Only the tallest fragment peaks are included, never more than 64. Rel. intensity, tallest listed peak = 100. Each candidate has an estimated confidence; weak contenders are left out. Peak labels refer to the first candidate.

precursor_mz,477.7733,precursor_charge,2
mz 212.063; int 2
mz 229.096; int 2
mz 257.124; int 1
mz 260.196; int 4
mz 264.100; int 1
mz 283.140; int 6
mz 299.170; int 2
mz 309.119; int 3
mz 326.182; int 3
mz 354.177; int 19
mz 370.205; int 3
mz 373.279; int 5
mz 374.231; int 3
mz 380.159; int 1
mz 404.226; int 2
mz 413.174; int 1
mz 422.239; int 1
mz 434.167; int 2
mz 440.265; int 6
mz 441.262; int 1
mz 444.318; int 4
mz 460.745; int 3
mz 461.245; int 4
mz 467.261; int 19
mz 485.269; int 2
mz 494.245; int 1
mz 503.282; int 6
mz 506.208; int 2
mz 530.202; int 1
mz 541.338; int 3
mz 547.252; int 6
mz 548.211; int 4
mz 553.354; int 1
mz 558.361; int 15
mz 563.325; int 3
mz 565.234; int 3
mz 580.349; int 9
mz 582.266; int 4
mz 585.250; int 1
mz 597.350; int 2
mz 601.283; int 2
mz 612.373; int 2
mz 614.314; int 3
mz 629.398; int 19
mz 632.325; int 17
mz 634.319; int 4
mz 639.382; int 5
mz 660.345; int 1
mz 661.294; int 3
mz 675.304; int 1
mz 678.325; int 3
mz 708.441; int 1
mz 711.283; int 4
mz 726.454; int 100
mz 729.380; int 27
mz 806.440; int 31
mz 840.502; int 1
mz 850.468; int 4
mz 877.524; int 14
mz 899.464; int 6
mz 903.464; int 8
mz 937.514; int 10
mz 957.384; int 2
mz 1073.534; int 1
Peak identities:
y7 726.45
int(PANA) 354.18
int(PANAI) 467.26
y6 629.40
y5 558.36
int(PANAII) 580.35
int(NPA) 283.14
y3 373.28
b6 582.27
y4 444.32
y2 260.20
b3-NH3 309.12
y5-NH3 541.34
b6-NH3 565.23
b7-NH3 678.33
b2 229.10
int(NAI) 299.17
b2-NH3 212.06
y6-NH3 612.37
int(ANA) 257.12
y8 840.50
b4-NH3 380.16
Proposed peptide: NNPANAIIK
Probability correct: 0.99
Formula: C41H71N13O13
Calculated mass: 953.5294 Da
Intensity explained: 53%
Backbone bonds with an ion: 7 of 8
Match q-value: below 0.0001
Protein: CarboxypepD_reg-like domain-containing protein (SAMN05444388_103111, A0A1M5KKC6)
Species: Flavobacterium johnsoniae
Stretches of unproven order: I8-K9

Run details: Source organism: Flavobacterium johnsoniae. Proteolysis was carried out with trypsin. What were the spectra measured on? timsTOF Pro.